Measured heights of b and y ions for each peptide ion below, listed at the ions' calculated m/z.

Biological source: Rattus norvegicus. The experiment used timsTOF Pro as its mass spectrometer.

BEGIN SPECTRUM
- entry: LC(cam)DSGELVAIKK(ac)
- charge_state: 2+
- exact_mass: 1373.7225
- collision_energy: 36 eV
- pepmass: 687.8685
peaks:
274.122=60 b2
317.218=38 y2
389.149=73 b3
430.302=100 y3
476.181=87 b4
501.340=70 y4
600.408=43 y5
662.245=91 b6
713.492=74 y6
842.535=55 y7
874.398=33 b8
899.556=72 y8
986.588=85 y9
1101.615=88 y10
END SPECTRUM

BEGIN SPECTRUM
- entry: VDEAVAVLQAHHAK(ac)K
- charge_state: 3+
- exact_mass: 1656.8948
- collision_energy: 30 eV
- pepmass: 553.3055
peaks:
317.218=44 y2
344.145=53 b3
388.255=36 y3
415.182=21 b4
487.780=60 y8++
514.251=38 b5
525.314=54 y4
537.314=45 y9++
572.833=100 y10++
585.288=40 b6
622.367=68 y11++
657.886=35 y12++
662.373=13 y5
722.407=79 y13++
733.410=35 y6
779.920=48 y14++
861.469=42 y7
974.553=6 y8
1073.621=12 y9
1144.659=21 y10
1243.727=22 y11
END SPECTRUM

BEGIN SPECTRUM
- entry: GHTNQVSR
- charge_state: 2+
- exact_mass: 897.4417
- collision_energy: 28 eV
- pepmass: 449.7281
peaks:
195.088=12 b2
262.151=6 y2
296.135=25 b3
361.219=17 y3
410.178=18 b4
489.278=29 y4
538.237=17 b5
603.321=100 y5
637.305=6 b6
704.369=97 y6
724.337=10 b7
841.427=19 y7
END SPECTRUM